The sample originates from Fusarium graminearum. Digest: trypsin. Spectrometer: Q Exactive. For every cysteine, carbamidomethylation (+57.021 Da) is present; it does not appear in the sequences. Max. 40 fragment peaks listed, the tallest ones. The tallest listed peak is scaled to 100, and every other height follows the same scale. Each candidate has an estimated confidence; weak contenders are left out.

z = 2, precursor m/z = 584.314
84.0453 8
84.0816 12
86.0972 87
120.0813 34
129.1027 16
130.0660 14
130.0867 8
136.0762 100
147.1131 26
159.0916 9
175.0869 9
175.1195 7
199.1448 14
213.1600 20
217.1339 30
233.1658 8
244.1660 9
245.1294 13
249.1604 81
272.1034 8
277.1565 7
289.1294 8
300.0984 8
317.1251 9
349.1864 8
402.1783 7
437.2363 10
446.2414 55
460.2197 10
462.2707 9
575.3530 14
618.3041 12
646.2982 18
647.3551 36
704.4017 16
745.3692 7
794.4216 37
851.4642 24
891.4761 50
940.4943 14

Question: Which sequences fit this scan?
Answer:
1. LYPFTNWVK (99%)

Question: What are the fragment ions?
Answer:
* 84.0816 = imm K-NH3
* 86.0972 = imm L/I
* 120.0813 = imm F
* 129.1027 = y1-H2O+
* 130.0867 = y1-NH3+
* 136.0762 = imm Y
* 147.1131 = y1+
* 159.0916 = imm W
* 217.1339 = int PF-CO
* 245.1294 = int PF
* 249.1604 = a2+
* 277.1565 = b2+
* 402.1783 = int TNW
* 437.2363 = y7-H2O++
* 446.2414 = y7++
* 460.2197 = int PFTN
* 646.2982 = int PFTNW
* 647.3551 = y5+
* 745.3692 = int PFTNWV
* 794.4216 = y6+
* 891.4761 = y7+